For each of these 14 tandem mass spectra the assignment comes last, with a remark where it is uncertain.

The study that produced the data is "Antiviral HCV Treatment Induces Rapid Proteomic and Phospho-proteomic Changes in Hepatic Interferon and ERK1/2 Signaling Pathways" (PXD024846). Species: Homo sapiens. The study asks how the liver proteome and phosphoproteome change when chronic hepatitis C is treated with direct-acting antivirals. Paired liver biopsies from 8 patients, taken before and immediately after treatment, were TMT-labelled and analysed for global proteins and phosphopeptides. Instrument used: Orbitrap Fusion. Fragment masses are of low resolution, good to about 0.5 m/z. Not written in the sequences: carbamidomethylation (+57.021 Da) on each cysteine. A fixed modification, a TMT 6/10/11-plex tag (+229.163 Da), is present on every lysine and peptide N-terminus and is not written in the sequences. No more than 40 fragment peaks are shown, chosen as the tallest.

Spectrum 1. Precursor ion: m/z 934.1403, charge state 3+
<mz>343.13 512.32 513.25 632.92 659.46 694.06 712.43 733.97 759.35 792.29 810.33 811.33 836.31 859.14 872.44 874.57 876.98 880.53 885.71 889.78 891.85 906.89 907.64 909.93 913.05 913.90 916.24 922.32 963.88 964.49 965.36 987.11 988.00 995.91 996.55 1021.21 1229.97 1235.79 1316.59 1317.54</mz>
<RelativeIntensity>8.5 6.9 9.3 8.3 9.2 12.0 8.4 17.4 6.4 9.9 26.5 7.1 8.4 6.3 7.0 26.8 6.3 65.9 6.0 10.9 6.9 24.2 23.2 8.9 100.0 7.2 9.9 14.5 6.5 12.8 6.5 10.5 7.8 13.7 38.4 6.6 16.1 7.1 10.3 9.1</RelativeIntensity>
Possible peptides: none found

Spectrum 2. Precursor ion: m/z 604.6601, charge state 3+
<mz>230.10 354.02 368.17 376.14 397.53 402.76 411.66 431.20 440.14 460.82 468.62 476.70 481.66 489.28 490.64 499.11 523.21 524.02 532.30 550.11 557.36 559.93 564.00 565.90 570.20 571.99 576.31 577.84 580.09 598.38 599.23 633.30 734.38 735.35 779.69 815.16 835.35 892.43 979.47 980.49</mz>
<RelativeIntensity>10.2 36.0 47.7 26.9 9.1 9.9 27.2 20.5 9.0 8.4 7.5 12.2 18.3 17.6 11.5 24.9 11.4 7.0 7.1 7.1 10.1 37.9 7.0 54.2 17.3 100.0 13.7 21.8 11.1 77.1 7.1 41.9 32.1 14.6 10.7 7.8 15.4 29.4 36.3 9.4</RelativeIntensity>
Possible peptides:
1) SLS(ph)VHSGTTGSLK	0.60
2) S(ph)LSVHSGTTGSLK	0.35
The fragments leave the site open.
Fragment ions, taking the likeliest candidate: {"b5-98(2+) or y5(2+)": 368.17, "y1": 376.14, "b6-98(2+)": 411.66, "b7-98(2+)": 440.14, "b6(2+)": 460.82, "y8-17(2+) or y8-18(2+)": 481.66, "y2": 489.28, "b8-98(2+) or y8(2+)": 490.64, "b10-98(2+)": 570.20, "precursor-98(3+)": 571.99, "y3": 576.31, "y4": 633.30, "y5": 734.38, "y6": 835.35, "y7": 892.43, "y8": 979.47}

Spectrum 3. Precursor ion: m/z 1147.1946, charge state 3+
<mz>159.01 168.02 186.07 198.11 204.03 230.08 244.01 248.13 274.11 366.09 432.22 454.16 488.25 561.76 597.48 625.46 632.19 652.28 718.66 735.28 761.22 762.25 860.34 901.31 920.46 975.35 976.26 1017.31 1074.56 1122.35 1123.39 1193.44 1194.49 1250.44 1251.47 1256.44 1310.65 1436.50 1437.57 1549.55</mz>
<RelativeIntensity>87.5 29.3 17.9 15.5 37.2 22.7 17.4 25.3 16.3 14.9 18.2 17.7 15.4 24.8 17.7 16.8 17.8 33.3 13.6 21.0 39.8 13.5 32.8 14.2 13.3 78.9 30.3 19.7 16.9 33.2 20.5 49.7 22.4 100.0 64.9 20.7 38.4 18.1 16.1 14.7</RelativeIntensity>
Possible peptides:
1) SDAEEVDFAGWLCSTIGLNQPST(ph)PTHAAGV	0.75
2) SDAEEVDFAGWLCSTIGLNQPS(ph)TPTHAAGV	0.15
The fragments leave the site open.
Fragment ions, taking the likeliest candidate: {"imm W": 159.01, "b2": 432.22, "y5": 454.16, "b7(2+)": 488.25, "b8(2+)": 561.76, "b4": 632.19, "y7": 652.28, "y8-98": 735.28, "b5": 761.22, "b5 isotope": 762.25, "b6": 860.34, "y9": 920.46, "b7": 975.35, "b7 isotope": 976.26, "y10": 1017.31, "b8": 1122.35, "b8 isotope": 1123.39, "b9": 1193.44, "b9 isotope": 1194.49, "b10": 1250.44, "b10 isotope": 1251.47, "b11": 1436.50, "b11 isotope": 1437.57, "b12": 1549.55}

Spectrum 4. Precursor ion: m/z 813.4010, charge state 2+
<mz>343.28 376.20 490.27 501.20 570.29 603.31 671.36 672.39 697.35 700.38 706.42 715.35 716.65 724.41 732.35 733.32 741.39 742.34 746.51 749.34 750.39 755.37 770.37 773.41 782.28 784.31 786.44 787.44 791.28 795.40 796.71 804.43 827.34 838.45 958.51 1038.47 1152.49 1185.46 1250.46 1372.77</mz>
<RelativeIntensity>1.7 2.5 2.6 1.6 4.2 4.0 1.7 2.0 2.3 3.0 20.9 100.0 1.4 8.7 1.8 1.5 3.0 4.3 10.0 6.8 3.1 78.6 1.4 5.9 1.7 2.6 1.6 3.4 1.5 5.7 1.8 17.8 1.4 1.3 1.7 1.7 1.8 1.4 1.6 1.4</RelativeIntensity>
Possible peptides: unidentified

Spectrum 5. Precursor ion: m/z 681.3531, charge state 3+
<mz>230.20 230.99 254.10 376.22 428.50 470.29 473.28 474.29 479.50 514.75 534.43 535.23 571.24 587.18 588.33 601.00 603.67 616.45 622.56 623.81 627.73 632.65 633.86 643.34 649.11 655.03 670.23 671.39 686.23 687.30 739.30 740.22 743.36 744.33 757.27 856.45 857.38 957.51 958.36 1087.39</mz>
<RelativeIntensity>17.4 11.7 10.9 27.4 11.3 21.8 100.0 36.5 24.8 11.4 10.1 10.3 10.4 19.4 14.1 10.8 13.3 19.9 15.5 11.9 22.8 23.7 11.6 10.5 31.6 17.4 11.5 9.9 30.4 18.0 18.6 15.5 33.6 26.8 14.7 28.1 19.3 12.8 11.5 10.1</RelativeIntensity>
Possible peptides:
1) EEVVGLTET(ph)SSQPK	0.30
2) EEVVGLTETS(ph)SQPK	0.30
3) EEVVGLTETSS(ph)QPK	0.30
4) EEVVGLT(ph)ETSSQPK	0.10
The fragments leave the site open.
Fragment ions, taking the likeliest candidate: {"y1": 376.22, "b7-18(2+) or b2-18": 470.29, "y2": 473.28, "y2 isotope": 474.29, "b7(2+)": 479.50, "b3": 587.18, "precursor-98(3+)": 649.11, "b4": 686.23, "b5": 743.36, "b6": 856.45, "b6 isotope": 857.38, "b7": 957.51}

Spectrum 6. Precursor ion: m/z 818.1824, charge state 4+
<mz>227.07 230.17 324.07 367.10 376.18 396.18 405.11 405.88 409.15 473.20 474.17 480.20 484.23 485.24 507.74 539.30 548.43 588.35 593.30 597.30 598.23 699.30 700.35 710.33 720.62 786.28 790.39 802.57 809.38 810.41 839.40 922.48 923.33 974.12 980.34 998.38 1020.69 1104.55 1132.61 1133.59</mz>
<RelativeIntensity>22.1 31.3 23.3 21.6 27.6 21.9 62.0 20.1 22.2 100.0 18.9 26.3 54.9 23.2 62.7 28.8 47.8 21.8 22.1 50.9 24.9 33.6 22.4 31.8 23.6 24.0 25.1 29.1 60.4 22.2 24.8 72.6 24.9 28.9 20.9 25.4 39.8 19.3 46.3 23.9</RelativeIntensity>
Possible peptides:
1) HLLTDLPLPPELPGGDLS(ph)PPDSPEPK	0.90
2) HLLTDLPLPPELPGGDLSPPDS(ph)PEPK	0.05
The fragments leave the site open.
Fragment ions, taking the likeliest candidate: {"b1": 367.10, "y1": 376.18, "b5(2+)": 405.11, "y2": 473.20, "y2 isotope": 474.17, "b2": 480.20, "y8(2+)": 548.43, "b3": 593.30, "y4": 699.30, "y5": 786.28, "y14-98(2+) or y13(2+)": 802.57, "b5": 809.38, "b5 isotope": 810.41, "b6": 922.48, "b6 isotope": 923.33, "y7-18": 980.34, "y7": 998.38, "y17(2+) or y18-98(2+)": 1020.69, "a8": 1104.55, "b8": 1132.61, "b8 isotope": 1133.59}

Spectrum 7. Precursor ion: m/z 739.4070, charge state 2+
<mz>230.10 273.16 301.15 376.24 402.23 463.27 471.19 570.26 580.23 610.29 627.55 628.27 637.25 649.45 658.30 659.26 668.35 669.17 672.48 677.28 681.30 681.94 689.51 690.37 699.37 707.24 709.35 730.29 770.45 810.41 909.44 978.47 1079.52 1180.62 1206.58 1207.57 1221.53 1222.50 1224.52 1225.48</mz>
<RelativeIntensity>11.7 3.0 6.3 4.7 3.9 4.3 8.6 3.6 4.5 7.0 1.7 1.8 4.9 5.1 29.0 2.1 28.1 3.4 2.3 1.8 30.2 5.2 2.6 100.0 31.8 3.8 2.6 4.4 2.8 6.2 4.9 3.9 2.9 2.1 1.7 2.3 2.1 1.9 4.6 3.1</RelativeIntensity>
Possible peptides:
1) ATS(ph)VTVFSK	0.98
Fragment ions: {"a1": 273.16, "b1": 301.15, "y1": 376.24, "b2": 402.23, "y2": 463.27, "b3-98": 471.19, "b4-98": 570.26, "y8-18(2+)": 580.23, "y3": 610.29, "b4": 668.35, "b4 isotope": 669.17, "precursor-98(2+)": 690.37, "y4": 709.35, "precursor-18(2+)": 730.29, "b6-98": 770.45, "y5": 810.41, "y6": 909.44, "y7-98": 978.47, "y8-98": 1079.52}

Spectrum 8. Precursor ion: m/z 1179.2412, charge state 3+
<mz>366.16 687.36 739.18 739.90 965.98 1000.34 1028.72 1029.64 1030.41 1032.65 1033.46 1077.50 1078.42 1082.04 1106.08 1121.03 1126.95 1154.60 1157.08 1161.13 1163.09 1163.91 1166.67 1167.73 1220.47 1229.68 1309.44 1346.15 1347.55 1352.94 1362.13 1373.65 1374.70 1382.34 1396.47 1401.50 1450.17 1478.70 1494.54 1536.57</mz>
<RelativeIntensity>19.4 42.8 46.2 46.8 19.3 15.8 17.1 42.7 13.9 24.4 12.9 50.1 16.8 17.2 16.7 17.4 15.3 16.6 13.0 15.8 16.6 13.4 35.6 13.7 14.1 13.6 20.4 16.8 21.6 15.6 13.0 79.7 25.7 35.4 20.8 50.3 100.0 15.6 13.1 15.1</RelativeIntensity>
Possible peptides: none found

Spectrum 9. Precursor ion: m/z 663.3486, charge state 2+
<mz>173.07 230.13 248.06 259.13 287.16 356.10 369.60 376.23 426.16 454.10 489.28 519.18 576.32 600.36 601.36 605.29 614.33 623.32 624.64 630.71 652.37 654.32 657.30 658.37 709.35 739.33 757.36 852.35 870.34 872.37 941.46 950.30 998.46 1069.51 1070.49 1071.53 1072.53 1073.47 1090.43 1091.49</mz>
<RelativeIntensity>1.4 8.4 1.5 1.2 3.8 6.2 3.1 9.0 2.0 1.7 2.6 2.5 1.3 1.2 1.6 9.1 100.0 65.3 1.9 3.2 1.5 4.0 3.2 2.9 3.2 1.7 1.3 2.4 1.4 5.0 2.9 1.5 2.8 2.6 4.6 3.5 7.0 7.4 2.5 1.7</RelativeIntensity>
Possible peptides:
1) GS(ph)YGYIK	0.99
Fragment ions: {"a1": 259.13, "b1": 287.16, "b2-98": 356.10, "y1": 376.23, "a2": 426.16, "b2": 454.10, "y2": 489.28, "b3-98": 519.18, "b4-98": 576.32, "precursor-98(2+)": 614.33, "y3": 652.37, "precursor-18(2+)": 654.32, "y4": 709.35, "b5-98": 739.33, "b6-98": 852.35, "y5": 872.37, "y6-98": 941.46}

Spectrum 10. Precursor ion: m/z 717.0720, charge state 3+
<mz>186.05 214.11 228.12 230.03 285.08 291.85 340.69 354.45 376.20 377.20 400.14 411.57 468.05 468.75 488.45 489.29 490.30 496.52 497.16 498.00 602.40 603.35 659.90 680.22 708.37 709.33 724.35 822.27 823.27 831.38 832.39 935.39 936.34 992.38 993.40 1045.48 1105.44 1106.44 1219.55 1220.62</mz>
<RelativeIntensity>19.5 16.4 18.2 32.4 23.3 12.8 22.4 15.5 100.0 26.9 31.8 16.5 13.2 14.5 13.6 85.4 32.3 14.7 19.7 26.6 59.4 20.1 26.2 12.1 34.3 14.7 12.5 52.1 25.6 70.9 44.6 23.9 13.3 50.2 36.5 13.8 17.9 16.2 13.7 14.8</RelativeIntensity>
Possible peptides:
1) TS(ph)PINLGLNVNDLLK	0.95
Fragment ions: {"y1": 376.20, "y1 isotope": 377.20, "b2-98": 400.14, "b5(2+)": 411.57, "y2": 489.29, "y2 isotope": 490.30, "b7(2+)": 496.52, "b2": 498.00, "y3": 602.40, "y3 isotope": 603.35, "b10(2+)": 659.90, "a4": 680.22, "b5-98": 724.35, "b5": 822.27, "b5 isotope": 823.27, "y5": 831.38, "y5 isotope": 832.39, "b6": 935.39, "b6 isotope": 936.34, "b7": 992.38, "b7 isotope": 993.40, "b8": 1105.44, "b9": 1219.55, "b10-98": 1220.62}

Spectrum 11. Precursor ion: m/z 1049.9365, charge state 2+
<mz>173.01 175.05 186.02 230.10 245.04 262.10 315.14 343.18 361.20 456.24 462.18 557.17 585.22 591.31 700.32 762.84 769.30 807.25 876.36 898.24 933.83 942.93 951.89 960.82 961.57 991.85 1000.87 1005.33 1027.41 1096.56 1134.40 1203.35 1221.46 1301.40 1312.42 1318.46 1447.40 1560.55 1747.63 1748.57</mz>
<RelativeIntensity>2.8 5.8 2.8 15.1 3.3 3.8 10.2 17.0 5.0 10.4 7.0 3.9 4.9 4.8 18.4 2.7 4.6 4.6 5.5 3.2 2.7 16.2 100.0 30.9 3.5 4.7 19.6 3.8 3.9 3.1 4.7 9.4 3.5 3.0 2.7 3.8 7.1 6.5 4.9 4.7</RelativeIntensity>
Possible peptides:
1) LLEDS(ph)EES(ph)SEETVSR	0.80
2) LLEDS(ph)EESS(ph)EETVSR	0.15
The fragments leave the site open.
Fragment ions, taking the likeliest candidate: {"y1": 175.05, "y2-17": 245.04, "y2": 262.10, "a1": 315.14, "b1": 343.18, "y3": 361.20, "b2": 456.24, "y4": 462.18, "a3": 557.17, "b3": 585.22, "y5": 591.31, "b4": 700.32, "b5-98": 769.30, "y7": 807.25, "y8-98": 876.36, "b6-98": 898.24, "precursor-98(2+)": 1000.87, "y9-98": 1005.33, "b7-98": 1027.41, "y10-98": 1134.40, "y11-98": 1301.40}

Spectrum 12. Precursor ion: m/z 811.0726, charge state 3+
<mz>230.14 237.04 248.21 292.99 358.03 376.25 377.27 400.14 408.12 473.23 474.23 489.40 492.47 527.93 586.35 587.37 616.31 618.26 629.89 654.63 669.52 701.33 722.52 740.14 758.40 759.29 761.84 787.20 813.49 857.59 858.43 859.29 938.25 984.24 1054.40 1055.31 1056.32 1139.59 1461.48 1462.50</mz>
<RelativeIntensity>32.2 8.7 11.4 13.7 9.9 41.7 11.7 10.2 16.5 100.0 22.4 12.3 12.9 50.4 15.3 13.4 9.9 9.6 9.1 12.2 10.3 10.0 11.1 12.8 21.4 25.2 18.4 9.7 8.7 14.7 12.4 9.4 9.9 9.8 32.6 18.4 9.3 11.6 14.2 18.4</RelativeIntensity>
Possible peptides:
1) S(ph)TLEENAYEDIVGDLPK	0.60
2) ST(ph)LEENAYEDIVGDLPK	0.35
The fragments leave the site open.
Fragment ions, taking the likeliest candidate: {"y2(2+)": 237.04, "y1": 376.25, "y1 isotope": 377.27, "b2-98": 400.14, "y2": 473.23, "y2 isotope": 474.23, "b7(2+)": 527.93, "y3": 586.35, "y4": 701.33, "b10-18(2+)": 722.52, "b4": 740.14, "y5": 758.40, "y6": 857.59, "b7": 1054.40, "b7 isotope": 1055.31, "b10": 1461.48}

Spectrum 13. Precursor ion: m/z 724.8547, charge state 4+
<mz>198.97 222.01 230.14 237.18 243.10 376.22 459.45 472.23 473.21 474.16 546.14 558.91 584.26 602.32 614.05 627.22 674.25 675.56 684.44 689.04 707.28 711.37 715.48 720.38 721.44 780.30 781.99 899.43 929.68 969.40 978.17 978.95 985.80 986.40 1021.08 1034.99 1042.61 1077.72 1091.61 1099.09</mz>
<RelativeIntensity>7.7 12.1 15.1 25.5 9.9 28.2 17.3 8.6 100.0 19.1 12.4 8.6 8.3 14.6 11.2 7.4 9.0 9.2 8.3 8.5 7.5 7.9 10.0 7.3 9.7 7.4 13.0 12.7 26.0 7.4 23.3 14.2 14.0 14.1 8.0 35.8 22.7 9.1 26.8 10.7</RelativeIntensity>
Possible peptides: not identified

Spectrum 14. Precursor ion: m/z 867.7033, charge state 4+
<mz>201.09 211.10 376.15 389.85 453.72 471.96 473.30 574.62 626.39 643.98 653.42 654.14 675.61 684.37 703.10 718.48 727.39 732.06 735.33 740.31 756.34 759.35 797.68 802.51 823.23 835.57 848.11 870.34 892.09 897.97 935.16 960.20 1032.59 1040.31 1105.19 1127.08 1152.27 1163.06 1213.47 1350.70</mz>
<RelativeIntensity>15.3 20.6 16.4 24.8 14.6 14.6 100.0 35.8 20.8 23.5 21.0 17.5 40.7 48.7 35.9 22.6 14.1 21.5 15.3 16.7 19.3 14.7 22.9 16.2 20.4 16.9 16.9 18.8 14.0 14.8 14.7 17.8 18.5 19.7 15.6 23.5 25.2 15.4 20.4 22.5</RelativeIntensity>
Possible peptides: no peptide assigned